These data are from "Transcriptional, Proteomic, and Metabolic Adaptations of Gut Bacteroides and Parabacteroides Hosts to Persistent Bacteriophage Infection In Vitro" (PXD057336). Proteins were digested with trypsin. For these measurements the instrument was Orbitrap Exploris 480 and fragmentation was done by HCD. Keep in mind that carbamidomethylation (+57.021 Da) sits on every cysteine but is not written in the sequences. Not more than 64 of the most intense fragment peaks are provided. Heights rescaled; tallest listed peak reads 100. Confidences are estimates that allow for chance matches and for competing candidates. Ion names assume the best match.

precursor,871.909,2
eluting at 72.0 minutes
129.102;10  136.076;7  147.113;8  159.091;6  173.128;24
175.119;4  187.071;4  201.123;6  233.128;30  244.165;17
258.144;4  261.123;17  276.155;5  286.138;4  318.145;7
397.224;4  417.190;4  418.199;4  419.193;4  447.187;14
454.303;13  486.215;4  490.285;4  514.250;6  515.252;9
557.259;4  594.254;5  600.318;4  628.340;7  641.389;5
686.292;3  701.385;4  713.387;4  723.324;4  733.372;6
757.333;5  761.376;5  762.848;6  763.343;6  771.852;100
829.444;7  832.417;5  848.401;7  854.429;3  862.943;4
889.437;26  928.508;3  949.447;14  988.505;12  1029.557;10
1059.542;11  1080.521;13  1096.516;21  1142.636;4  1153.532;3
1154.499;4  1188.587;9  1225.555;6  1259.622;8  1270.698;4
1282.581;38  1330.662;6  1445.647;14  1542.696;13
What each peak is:
y1 +K: 147.113
y2 +E: 276.155
y4 +TL: 490.285
y6 +NE: 733.372
y7 +D: 848.401
y8 +T: 949.447
y9 +F: 1096.516
y10 +E: 1225.555
y11 +G: 1282.581
y12 +Y: 1445.647
y12++: 723.324
y13 +P: 1542.696
y13++: 771.852
b2 +SI: 201.123
y1-H2O: 129.102
y2-H2O: 258.144
y13-H2O++: 762.848
y13-NH3++: 763.343
a2: 173.128
GE internal: 187.071
PY-CO internal: 233.128
PY internal: 261.123
PYG internal: 318.145
PYGE internal: 447.187
PYGEF internal: 594.254
Y immonium: 136.076
Rank 1: SIPYGEFTDNETLEK [confident]
Modifications: none | Chemical formula: C77H115N17O29 | Theoretical neutral mass: 1741.8047 Da | Taxon: Bacteroides intestinalis | Measured neutral mass: 1741.803 Da | Order not shown by the fragments: S1-I2, N10-E11, T12-L13